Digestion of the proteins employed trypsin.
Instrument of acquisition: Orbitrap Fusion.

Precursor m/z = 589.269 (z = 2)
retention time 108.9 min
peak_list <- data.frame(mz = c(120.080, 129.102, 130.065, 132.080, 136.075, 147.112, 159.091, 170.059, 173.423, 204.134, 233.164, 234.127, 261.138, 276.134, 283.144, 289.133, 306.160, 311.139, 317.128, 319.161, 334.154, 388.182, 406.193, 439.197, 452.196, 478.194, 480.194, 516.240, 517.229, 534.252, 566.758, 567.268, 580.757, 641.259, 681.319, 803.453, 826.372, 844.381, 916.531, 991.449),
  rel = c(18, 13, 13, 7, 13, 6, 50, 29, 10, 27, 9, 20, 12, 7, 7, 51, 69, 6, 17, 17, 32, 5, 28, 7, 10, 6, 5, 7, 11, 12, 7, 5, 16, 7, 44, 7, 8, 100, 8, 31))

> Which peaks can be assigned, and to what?
y7 at 844.381, a2 at 306.160, imm. W at 159.091, y6 at 681.319, b2 at 334.154, y8 at 991.449, y4 at 406.193, y2 at 204.134, imm. F at 120.080, y3 at 319.161, precursor-NH3(2+) at 580.757, y1-H2O at 129.102, imm. Y at 136.075, y5 at 534.252, y5-NH3 at 517.229, y7-H2O at 826.372, FY-CO internal at 283.144, YFQ internal at 439.197, y5-H2O at 516.240, FQ internal at 276.134, FQSN(deam) internal at 478.194, FY internal at 311.139, y1 at 147.112, y4-H2O at 388.182

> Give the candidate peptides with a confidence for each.
WFYFQSN(deam)GK
Assignment confidence: confident, 99%

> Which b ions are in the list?
b2.

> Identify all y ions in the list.
y1, y2, y3, y4, y5, y6, y7 and y8.

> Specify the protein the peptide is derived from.
Glucan-binding YG repeat protein (ABID13_002364, A0ABV2FXG7, Enterocloster citroniae), residues 218 to 226 (other genes whose proteins hold it: 4).